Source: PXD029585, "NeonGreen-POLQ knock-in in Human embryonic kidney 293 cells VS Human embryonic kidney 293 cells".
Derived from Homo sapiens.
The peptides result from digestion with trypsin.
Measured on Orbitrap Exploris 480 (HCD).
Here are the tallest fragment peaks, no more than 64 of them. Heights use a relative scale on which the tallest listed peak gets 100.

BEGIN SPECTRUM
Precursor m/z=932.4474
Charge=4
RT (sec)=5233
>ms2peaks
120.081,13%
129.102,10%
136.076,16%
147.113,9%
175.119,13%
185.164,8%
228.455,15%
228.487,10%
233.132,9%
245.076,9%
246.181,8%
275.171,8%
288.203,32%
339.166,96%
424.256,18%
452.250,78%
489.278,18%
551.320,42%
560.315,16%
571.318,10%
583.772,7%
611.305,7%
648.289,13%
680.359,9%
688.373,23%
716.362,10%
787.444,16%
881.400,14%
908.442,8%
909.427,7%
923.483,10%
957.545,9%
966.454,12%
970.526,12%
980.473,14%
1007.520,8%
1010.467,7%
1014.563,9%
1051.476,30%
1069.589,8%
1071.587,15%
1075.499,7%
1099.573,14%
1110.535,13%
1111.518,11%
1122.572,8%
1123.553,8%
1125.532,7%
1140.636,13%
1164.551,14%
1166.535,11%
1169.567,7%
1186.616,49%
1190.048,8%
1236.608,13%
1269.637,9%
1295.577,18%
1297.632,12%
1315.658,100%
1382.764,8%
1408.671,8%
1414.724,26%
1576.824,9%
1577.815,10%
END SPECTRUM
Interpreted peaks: {"120.08": "imm F", "129.10": "y(1)-H2O", "136.08": "imm Y", "147.11": "y(1)", "275.17": "y(2)", "583.77": "b(11)++", "648.29": "b(12)++", "881.40": "b(8)", "980.47": "b(9)", "1010.47": "y(18)++", "1051.48": "y(9)", "1110.54": "y(20)++", "1164.55": "y(10)", "1166.54": "b(11)", "1295.58": "b(12)", "1408.67": "b(13)"}
Top hit: KGTTSYNEVADELVAEFSAADNHILPNESAYDQK
Match confidence: highly likely
Modifications: none
Intensity explained: 19%
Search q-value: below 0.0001
Protein's organism: Homo sapiens
Order not shown by the fragments: K1-E8, A10-D11, A15-E16, F17-I24, P26-D32